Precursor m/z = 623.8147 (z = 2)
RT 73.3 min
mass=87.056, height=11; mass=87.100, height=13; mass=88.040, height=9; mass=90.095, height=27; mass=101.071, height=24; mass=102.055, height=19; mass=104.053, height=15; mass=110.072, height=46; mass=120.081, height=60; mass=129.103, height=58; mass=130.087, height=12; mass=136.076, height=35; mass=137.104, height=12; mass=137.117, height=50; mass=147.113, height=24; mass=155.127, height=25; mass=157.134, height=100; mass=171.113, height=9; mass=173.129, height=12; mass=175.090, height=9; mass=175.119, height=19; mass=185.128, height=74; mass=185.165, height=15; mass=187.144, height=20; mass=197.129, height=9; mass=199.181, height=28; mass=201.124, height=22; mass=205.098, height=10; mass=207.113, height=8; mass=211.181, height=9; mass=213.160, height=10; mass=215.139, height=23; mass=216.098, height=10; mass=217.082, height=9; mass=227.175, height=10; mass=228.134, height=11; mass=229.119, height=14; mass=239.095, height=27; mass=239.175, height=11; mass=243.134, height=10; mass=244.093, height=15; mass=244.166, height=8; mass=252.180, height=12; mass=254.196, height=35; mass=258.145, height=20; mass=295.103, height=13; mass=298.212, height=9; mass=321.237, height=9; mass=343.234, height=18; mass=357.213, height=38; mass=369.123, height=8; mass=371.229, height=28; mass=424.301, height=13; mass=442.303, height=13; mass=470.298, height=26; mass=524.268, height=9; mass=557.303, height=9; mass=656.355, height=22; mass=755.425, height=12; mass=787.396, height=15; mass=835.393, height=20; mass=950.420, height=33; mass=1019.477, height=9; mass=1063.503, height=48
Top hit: FGTDAVSGLM[Oxidation]PK[Label:13C(6)15N(2)] - uncertain
Observed mass: 1245.615 Da
Peak identities:
mass=87.056, height=11 = unknown; mass=87.100, height=13 = unknown; mass=88.040, height=9 = Imm-D; mass=90.095, height=27 = unknown; mass=101.071, height=24 = unknown; mass=102.055, height=19 = unknown; mass=104.053, height=15 = Imm-M; mass=110.072, height=46 = unknown; mass=120.081, height=60 = Imm-F; mass=129.103, height=58 = unknown; mass=130.087, height=12 = unknown; mass=136.076, height=35 = unknown; mass=137.104, height=12 = unknown; mass=137.117, height=50 = y(1)-H2O; mass=147.113, height=24 = unknown; mass=155.127, height=25 = y(1); mass=157.134, height=100 = unknown; mass=171.113, height=9 = unknown; mass=173.129, height=12 = unknown; mass=175.090, height=9 = unknown; mass=175.119, height=19 = unknown; mass=185.128, height=74 = unknown; mass=185.165, height=15 = unknown; mass=187.144, height=20 = unknown; mass=197.129, height=9 = unknown; mass=199.181, height=28 = unknown; mass=201.124, height=22 = unknown; mass=205.098, height=10 = b(2); mass=207.113, height=8 = unknown; mass=211.181, height=9 = unknown; mass=213.160, height=10 = unknown; mass=215.139, height=23 = unknown; mass=216.098, height=10 = unknown; mass=217.082, height=9 = unknown; mass=227.175, height=10 = unknown; mass=228.134, height=11 = unknown; mass=229.119, height=14 = unknown; mass=239.095, height=27 = unknown; mass=239.175, height=11 = unknown; mass=243.134, height=10 = unknown; mass=244.093, height=15 = unknown; mass=244.166, height=8 = unknown; mass=252.180, height=12 = y(2); mass=254.196, height=35 = unknown; mass=258.145, height=20 = unknown; mass=295.103, height=13 = unknown; mass=298.212, height=9 = unknown; mass=321.237, height=9 = unknown; mass=343.234, height=18 = unknown; mass=357.213, height=38 = unknown; mass=369.123, height=8 = unknown; mass=371.229, height=28 = unknown; mass=424.301, height=13 = unknown; mass=442.303, height=13 = unknown; mass=470.298, height=26 = unknown; mass=524.268, height=9 = unknown; mass=557.303, height=9 = unknown; mass=656.355, height=22 = y(6); mass=755.425, height=12 = y(7); mass=787.396, height=15 = unknown; mass=835.393, height=20 = unknown; mass=950.420, height=33 = unknown; mass=1019.477, height=9 = unknown; mass=1063.503, height=48 = unknown

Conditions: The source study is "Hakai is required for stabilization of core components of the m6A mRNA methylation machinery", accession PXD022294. The sample comes from Drosophila melanogaster. Conditions of this sample: strain: S2R+; material: cells; silac mix: Hakai knockdown (heavy) vs lacZ control knockdown (light), forward. Digestion: trypsin. Fragmentation was carried out by HCD, with Q Exactive Plus as the instrument.